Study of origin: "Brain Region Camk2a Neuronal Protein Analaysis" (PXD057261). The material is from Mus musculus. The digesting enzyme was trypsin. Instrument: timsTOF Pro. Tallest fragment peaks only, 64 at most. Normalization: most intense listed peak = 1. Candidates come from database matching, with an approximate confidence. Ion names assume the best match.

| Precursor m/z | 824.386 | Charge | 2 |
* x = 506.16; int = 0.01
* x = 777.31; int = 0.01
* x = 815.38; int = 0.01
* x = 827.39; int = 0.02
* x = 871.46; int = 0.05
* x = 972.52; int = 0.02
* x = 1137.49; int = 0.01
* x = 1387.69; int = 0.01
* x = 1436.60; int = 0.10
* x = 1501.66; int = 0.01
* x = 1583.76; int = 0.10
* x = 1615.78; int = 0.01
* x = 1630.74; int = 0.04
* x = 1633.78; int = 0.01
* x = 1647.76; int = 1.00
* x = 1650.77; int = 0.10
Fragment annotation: y_7 at 871.46, y_8 at 972.52, b_4 at 506.16, b_7 at 777.31, b_13 at 1501.66, precursor-H2O(2+) at 815.38, precursor at 1647.76
Proposed sequence: M[Oxidation]NEDGLTPEQRVDK
Conf.: 90%
Lower-ranked matches: none
Elemental formula: C66H110N20O27S | Monoisotopic mass: 1646.7570 Da | Intensity explained: 73% | Cleavages seen: 4 of 13 | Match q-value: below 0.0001 | Source protein: Visinin-like protein 1 (Vsnl1, P62761) | Residues: 140-153 | Order not shown by the fragments: M1-D4, G5-L6, P8-D13